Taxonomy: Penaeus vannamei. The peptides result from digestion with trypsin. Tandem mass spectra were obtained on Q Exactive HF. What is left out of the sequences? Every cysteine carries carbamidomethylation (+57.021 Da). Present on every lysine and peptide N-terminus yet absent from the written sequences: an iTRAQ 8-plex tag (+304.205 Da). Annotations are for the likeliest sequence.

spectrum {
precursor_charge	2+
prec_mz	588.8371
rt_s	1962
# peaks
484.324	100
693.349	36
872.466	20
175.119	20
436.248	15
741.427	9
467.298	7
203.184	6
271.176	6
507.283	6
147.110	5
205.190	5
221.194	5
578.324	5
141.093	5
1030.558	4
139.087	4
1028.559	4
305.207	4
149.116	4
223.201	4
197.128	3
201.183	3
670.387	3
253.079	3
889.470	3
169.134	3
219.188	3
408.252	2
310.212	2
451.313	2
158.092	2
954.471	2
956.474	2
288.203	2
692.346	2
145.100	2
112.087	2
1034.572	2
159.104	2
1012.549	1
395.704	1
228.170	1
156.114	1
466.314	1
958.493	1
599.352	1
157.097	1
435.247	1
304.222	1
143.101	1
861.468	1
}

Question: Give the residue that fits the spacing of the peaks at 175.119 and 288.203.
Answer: The gap amounts to 113.084; the matching residue is leucine or isoleucine (L/I) at residue mass 113.084.

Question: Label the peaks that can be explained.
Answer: y1+ = 175.119, y2+ = 288.203, y4+ = 484.324, y5+ = 599.352, y6+ = 670.387, y7+ = 741.427, b1+ = 436.248, b2+ = 507.283, b3+ = 578.324, b4+ = 693.349, b6+ = 889.470, y1-NH3+ = 158.092, y2-NH3+ = 271.176, y4-H2O+ = 466.314, y4-NH3+ = 467.298, a1+ = 408.252, internal PV-CO = 169.134, internal PV = 197.128, internal PVL = 310.212, imm. R-NH3 = 112.087

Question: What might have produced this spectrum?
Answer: {"MAADPVLR": "very high"}

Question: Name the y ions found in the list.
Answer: y1, y2, y4, y5, y6 and y7.

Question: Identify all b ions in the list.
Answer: b1, b2, b3, b4 and b6.

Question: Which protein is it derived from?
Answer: Chitinase (C7M84_014271, A0A423STZ3), residues 145 to 152; the same sequence is also encoded elsewhere (other genes: 3).

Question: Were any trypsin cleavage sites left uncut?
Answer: It has none.